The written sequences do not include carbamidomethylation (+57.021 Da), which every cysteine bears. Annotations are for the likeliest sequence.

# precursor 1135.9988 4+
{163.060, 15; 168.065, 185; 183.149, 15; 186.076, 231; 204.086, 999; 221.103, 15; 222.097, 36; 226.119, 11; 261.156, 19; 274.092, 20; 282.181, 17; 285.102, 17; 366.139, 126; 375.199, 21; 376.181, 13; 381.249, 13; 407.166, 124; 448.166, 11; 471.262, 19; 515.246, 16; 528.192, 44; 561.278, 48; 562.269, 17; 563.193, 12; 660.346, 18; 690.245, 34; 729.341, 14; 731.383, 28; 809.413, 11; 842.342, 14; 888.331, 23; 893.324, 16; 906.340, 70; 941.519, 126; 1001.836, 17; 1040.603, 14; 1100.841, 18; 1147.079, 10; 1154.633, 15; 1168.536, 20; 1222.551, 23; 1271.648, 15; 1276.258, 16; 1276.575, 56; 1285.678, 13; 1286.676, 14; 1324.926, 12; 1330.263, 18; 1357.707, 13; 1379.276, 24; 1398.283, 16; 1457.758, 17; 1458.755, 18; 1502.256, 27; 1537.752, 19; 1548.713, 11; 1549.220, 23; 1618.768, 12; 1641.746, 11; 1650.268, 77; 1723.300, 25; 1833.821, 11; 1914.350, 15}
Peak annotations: 168.065 HexNAc-2H2O | 186.076 HexNAc-H2O | 204.086 HexNAc | 221.103 b2-CH4SO | 226.119 internal QP | 261.156 y3 | 282.181 internal PIA | 285.102 b2 | 366.139 HexHexNAc | 375.199 y4 | 381.249 internal VPIA | 448.166 b3 | 471.262 y9++ | 528.192 Hex2HexNAc | 561.278 y5 | 563.193 b4 | 660.346 y6 | 731.383 y7 | 842.342 b7-CH4SO | 888.331 b7-H2O | 906.340 b7 | 941.519 y9 | 1154.633 y11 | 1285.678 y12 | 1286.676 y12 iso1 | 1330.263 Y5+++ | 1457.758 y14 | 1458.755 y14 iso1 | 1548.713 Y0++ | 1549.220 Y0++ iso1 | 1650.268 Y1++ | 1723.300 Y1+Fuc++
Best match: M[+15.9949]HYDQSQPPYYN[+1444.5339]VTAMNVPIAVWNGGK
Match confidence: highly likely, 90%
Lower-ranked matches: nothing close
Precursor error: +1.2 ppm
Matched intensity: 77%
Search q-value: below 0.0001

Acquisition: Protease used: trypsin. Note that fragmentation was by HCD.